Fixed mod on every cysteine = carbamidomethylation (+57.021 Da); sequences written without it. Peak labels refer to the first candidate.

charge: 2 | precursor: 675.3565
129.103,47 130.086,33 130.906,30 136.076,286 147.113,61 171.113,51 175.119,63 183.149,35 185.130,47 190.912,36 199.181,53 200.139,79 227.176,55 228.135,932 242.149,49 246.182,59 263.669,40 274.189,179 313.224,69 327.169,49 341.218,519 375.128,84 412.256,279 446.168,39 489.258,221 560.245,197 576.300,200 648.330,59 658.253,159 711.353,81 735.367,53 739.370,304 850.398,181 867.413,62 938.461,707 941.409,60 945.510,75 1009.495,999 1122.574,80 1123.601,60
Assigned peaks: {"147.113": "y1 +K", "246.182": "y2 +V", "576.300": "y6", "739.370": "y7 +Y", "867.413": "y8 +Q", "938.461": "y9 +A", "1009.495": "y10 +A", "1122.574": "y11 +I", "228.135": "b2 +(carb)-AL", "341.218": "b3 +I", "412.256": "b4 +A", "129.103": "y1-H2O", "130.086": "y1-NH3", "850.398": "y8-NH3", "200.139": "a2", "313.224": "a3", "185.130": "internal IA", "199.181": "internal LI-CO", "227.176": "internal LI", "136.076": "Imm-Y"}
Rank 1: (carb)-ALIAAQYSGADVK
Posterior probability: 85%
Precursor mass error: -0.2 ppm; Explained intensity: 76%

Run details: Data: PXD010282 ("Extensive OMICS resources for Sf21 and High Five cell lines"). Species listed for the study: Spodoptera frugiperda and Trichoplusia ni. Sample conditions: strain: High Five; material: cells; extract: tryptic peptides, high pH reversed-phase prefractionated; method: MaxQuant Andromeda peak list, HCD FTMS. The proteins underwent trypsin digestion. Fragment peaks have been charge-reduced to 1+ wherever their charge could be determined.